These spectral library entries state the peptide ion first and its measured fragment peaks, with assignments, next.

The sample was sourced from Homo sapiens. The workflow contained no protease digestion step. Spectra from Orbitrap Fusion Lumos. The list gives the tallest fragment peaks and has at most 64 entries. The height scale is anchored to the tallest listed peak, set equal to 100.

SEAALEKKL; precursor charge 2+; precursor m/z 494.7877
120.0807 → 1.59
126.0549 → 1.23
129.1022 → 9.16
132.1018 → 1.75 <y1>
154.0496 → 2.03
171.0763 → 3.13
189.0867 → 19.78 <a2>
217.0816 → 27.61 <b2>
229.1543 → 1.79
233.1645 → 2.61
240.1339 → 3.32 <internal EK-H2O>
256.1651 → 1.20 <internal AAL>
257.1967 → 3.23 <internal KK>
258.1442 → 1.86 <internal EK>
260.1963 → 5.17 <y2>
288.1186 → 13.33 <b3>
359.1553 → 5.31 <b4>
371.2280 → 1.38 <internal LEK>
385.2074 → 3.84 <internal EAAL>
386.2396 → 1.34 <internal EKK>
388.2910 → 7.75 <y3>
454.2278 → 1.13 <b5-H2O>
472.2401 → 1.66 <b5>
485.7914 → 2.54
499.3227 → 4.19 <y4-H2O>
513.3027 → 2.08
517.3334 → 6.43 <y4>
554.2673 → 1.03
570.3607 → 3.10
583.2699 → 1.03 <b6-H2O>
601.2819 → 1.59 <b6>
630.4174 → 13.92 <y5>
641.3973 → 8.12
659.4069 → 1.90
701.4548 → 18.19 <y6>
728.4405 → 5.64
754.4813 → 1.90 <y7-H2O>
760.4462 → 1.19
772.4918 → 55.91 <y7>
841.5260 → 1.79
857.4720 → 4.64 <b8>
875.4828 → 14.18
883.5195 → 6.53 <y8-H2O>
889.5290 → 1.29
901.5374 → 5.68 <y8>
915.5504 → 1.09
934.5319 → 2.51
942.5712 → 1.24
971.5489 → 3.00
988.5684 → 100.00 <precursor>
1084.6100 → 1.47
Est. probability: 99%

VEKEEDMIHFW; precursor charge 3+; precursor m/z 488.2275
120.0807 → 19.12 <Imm-F>
129.1021 → 27.98
159.0914 → 17.16 <Imm-W>
188.0703 → 25.15
201.1231 → 20.89 <a2>
205.0969 → 21.61 <y1>
222.1234 → 5.26
229.1179 → 10.06 <b2>
240.1338 → 30.15
251.1497 → 13.84 <internal IH>
285.1341 → 13.67 <internal HF>
352.1649 → 41.89 <y2>
369.1761 → 8.12 <internal EKE-H2O>
382.1899 → 9.39 <internal MIH>
387.1864 → 9.33 <internal EKE>
398.2177 → 10.03 <internal IHF>
497.2168 → 6.71 <internal DMIH>
502.2120 → 8.11 <internal KEED>
515.2805 → 6.03
529.2588 → 5.98 <internal MIHF>
602.3080 → 24.89 <y4>
613.2452 → 9.16
615.2972 → 6.88 <b5>
631.2561 → 10.80
644.2844 → 5.37
701.3229 → 6.01
730.3245 → 28.44 <b6>
733.3484 → 23.24 <y5>
746.3381 → 12.37
755.3022 → 11.67
773.3284 → 5.86
785.3682 → 6.90
848.3749 → 21.39 <y6>
855.4005 → 4.69
857.3697 → 11.91
861.3643 → 8.29 <b7>
875.3806 → 10.27
883.3976 → 37.26
902.3698 → 13.56
959.4069 → 5.53 <y7-H2O>
974.4485 → 17.90 <b8>
977.4177 → 24.01 <y7>
984.4447 → 8.61
994.4284 → 47.34
1012.4391 → 48.24
1030.4694 → 14.16
1048.4847 → 9.16
1083.5111 → 5.37
1088.4487 → 12.34 <y8-H2O>
1093.4988 → 4.12 <b9-H2O>
1106.4595 → 48.71 <y8>
1111.4967 → 24.88
1113.5010 → 6.16
1131.5142 → 5.75
1141.4937 → 17.76
1159.5104 → 28.03
1177.5132 → 6.63
1217.5316 → 8.94 <y9-NH3>
1234.5596 → 59.81 <y9>
1276.5876 → 5.46
1327.5764 → 17.31
1345.5854 → 100.00 <y10-H2O>
1363.5963 → 83.98 <y10>
1462.6699 → 11.98 <precursor>
Est. probability: 99%

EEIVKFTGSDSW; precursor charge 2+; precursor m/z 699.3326
129.1020 → 9.56
159.0913 → 37.45 <Imm-W>
185.1642 → 4.97
188.0701 → 100.00
205.0967 → 90.97 <y1>
213.0863 → 5.73
228.1703 → 5.12 <internal VK>
231.0969 → 21.98 <a2>
241.0811 → 16.48 <b2-H2O>
246.1228 → 5.33
259.0916 → 57.32 <b2>
274.1182 → 5.42 <y2-H2O>
292.1284 → 62.94 <y2>
326.1704 → 13.73
347.1189 → 10.96 <internal GSDS>
354.1647 → 34.38 <b3-H2O>
372.1754 → 27.34 <b3>
389.1445 → 5.40 <y3-H2O>
425.2369 → 11.56
434.2385 → 4.81 <internal KFTG>
448.1669 → 4.40
453.2337 → 14.93 <b4-H2O>
471.2438 → 12.42 <b4>
476.1774 → 4.05 <y4-H2O>
508.2014 → 4.89
521.2693 → 11.99
533.1978 → 13.10 <y5-H2O>
551.2070 → 8.59 <y5>
595.2353 → 4.26
618.2882 → 4.59
636.2975 → 14.17
652.2540 → 13.34 <y6>
705.3173 → 13.61
710.3839 → 4.22
721.2616 → 5.60
723.3298 → 38.16
728.3969 → 16.00 <b6-H2O>
735.3636 → 15.39
746.4063 → 19.84 <b6>
781.3134 → 4.57 <y7-H2O>
799.3235 → 15.36 <y7>
804.3909 → 4.45
811.4343 → 5.60
822.3946 → 18.55
829.4449 → 19.97 <b7-H2O>
847.4530 → 26.05 <b7>
904.4778 → 4.21 <b8>
909.4084 → 21.06 <y8-H2O>
927.4182 → 88.62 <y8>
933.9337 → 4.41
935.4791 → 10.81
973.4930 → 4.90 <b9-H2O>
1008.4794 → 13.57 <y9-H2O>
1026.4862 → 69.87 <y9>
1070.5109 → 6.00
1088.5227 → 42.33 <b10-H2O>
1106.5319 → 43.80 <b10>
1121.5569 → 4.66 <y10-H2O>
1139.5692 → 63.82 <y10>
1147.5619 → 4.33
1157.5437 → 18.98
1175.5558 → 37.74 <b11-H2O>
1193.5649 → 49.95 <b11>
1361.6331 → 10.96
Est. probability: 99%

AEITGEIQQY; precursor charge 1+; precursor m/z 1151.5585
159.0759 → 18.23
182.0809 → 31.32 <y1>
187.0708 → 19.15
197.1279 → 13.21
201.0865 → 54.25 <b2>
212.1028 → 10.50
215.1384 → 35.55
225.1227 → 15.39
239.1128 → 16.71
240.0971 → 51.66
242.1494 → 41.41
243.1333 → 15.66
254.1494 → 10.83
257.1244 → 26.27
258.1073 → 17.24
269.1488 → 12.54
288.1182 → 100.00 <internal TGE>
292.1286 → 40.75 <y2-H2O>
293.1126 → 40.19
300.1544 → 24.52 <internal GEI>
310.1383 → 30.69 <y2>
314.1702 → 46.02 <b3>
326.1702 → 13.82
341.1446 → 22.03
353.1811 → 15.30 <internal EIQ-H2O>
356.1810 → 12.37
359.1550 → 26.95
370.2080 → 17.38 <internal IQQ>
371.1917 → 15.71 <internal EIQ>
373.2068 → 23.84
382.2326 → 10.99
383.1917 → 21.12
387.1508 → 13.42
397.2077 → 12.32
398.1916 → 10.36
401.2017 → 66.99 <internal EITG>
403.1600 → 13.68
404.1435 → 21.15
415.2171 → 36.28 <b4>
420.1863 → 69.73 <y3-H2O>
421.1709 → 30.69
428.2137 → 10.15 <internal GEIQ>
438.1973 → 10.44 <y3>
444.2448 → 12.23 <a5>
454.2261 → 23.13 <b5-H2O>
470.1876 → 27.51
472.2408 → 31.37 <b5>
488.1982 → 52.83
511.2495 → 9.44
512.2350 → 17.54
529.2614 → 16.36
530.2455 → 15.04
555.2760 → 12.62
556.2648 → 20.43
565.2587 → 10.68
573.2866 → 34.23 <a6>
583.2706 → 51.81 <b6-H2O>
601.2806 → 91.94 <b6>
669.3444 → 11.36
696.3556 → 15.17 <b7-H2O>
711.3315 → 9.69
714.3694 → 22.58 <b7>
729.3459 → 11.09
842.4203 → 11.67 <b8>
Est. probability: 99%

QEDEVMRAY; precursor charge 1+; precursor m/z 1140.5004
100.1500 → 2.50
103.4795 → 2.43
107.5200 → 2.64
108.1255 → 5.81
110.0878 → 3.01
113.9529 → 2.88
120.7918 → 3.21
133.4382 → 3.52
140.1208 → 2.82
154.8739 → 3.46
157.5803 → 5.42
159.0872 → 3.57
161.0046 → 3.11
183.4276 → 6.84
211.4229 → 6.54
241.0806 → 8.93
245.0761 → 14.64 <internal ED>
257.0308 → 3.83
259.7519 → 6.68
275.7421 → 6.90
324.6515 → 8.13
336.5665 → 6.59
342.1573 → 7.88
344.1446 → 9.00 <internal DEV>
349.6750 → 8.31
355.1241 → 8.11
356.1068 → 8.79
392.1904 → 8.51
402.5449 → 9.14
434.6852 → 7.78
484.1653 → 17.80 <b4-H2O>
485.1500 → 19.81 <b4-NH3>
502.1771 → 23.03 <b4>
502.6998 → 7.79
526.5063 → 8.93
540.2575 → 10.66 <y4>
571.4378 → 9.17
586.7371 → 8.92
601.2441 → 9.46 <b5>
639.3267 → 15.37 <y5>
646.5461 → 11.05
647.7893 → 10.01
671.7009 → 9.63
681.3539 → 10.39
734.3918 → 10.53
735.3447 → 10.13
768.3690 → 69.40 <y6>
819.5858 → 10.84
823.0835 → 9.65
866.3614 → 11.34 <y7-NH3>
866.7958 → 9.58
868.1244 → 10.03
883.3987 → 27.68 <y7>
888.3809 → 13.40 <b7>
923.6888 → 10.56
977.4375 → 21.05
983.2252 → 13.61
1044.6432 → 67.79
1053.5312 → 10.90
1122.4840 → 100.00 <precursor-H2O>
1146.8094 → 12.52
Est. probability: 99%